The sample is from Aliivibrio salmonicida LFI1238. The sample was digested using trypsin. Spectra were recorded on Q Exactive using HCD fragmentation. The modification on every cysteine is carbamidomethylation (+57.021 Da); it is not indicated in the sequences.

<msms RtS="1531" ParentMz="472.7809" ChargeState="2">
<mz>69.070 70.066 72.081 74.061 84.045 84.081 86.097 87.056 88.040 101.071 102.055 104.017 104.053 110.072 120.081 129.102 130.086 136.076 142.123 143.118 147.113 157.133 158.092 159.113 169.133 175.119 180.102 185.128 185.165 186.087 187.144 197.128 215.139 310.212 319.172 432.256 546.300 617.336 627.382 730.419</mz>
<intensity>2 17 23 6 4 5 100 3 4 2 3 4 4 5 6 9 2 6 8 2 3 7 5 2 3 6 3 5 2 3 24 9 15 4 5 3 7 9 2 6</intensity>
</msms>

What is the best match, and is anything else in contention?
ITLANLSGR 0.99

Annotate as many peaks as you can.
imm T (74.061), imm L/I (86.097), imm N (87.056), int(LA-28) (157.133), y1-17 (158.092), y1 (175.119), int(LA) (185.128), int(AN) (186.087), a2 (187.144), b2-18 (197.128), b2 (215.139), b3-18 (310.212), y3 (319.172), y4 (432.256), y5 (546.300), y6 (617.336), y7 (730.419)

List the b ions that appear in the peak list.
b2.

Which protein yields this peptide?
Superoxide dismutase [Cu-Zn] (sodC, B6ERD2), residues 131 to 139.